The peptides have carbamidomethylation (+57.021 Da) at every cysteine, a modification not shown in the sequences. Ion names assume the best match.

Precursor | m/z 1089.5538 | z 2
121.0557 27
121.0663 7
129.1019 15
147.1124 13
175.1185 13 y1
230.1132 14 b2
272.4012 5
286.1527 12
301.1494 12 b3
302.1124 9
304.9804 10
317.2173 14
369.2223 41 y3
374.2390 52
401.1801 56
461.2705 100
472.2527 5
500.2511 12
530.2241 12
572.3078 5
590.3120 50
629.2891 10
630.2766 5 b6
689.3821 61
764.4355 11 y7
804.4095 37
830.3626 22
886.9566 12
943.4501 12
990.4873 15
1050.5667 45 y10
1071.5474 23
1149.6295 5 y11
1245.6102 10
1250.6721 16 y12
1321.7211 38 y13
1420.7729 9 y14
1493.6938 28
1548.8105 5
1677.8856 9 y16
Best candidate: TQAAEEQVATVGTQGPQLPPR, probability 0.99
PTMs: none | Precursor error: -6.7 ppm | Share of listed intensity explained: 25% | Species: Mus musculus | Precursor neutral mass: 2177.093 Da

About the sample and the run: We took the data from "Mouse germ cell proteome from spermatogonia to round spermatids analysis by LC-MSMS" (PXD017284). The sample is from Mus musculus. Sample details: material: male germ cells; fraction: fraction 1. Proteolysis was carried out with trypsin. Instrument and fragmentation method: Q Exactive HF, HCD.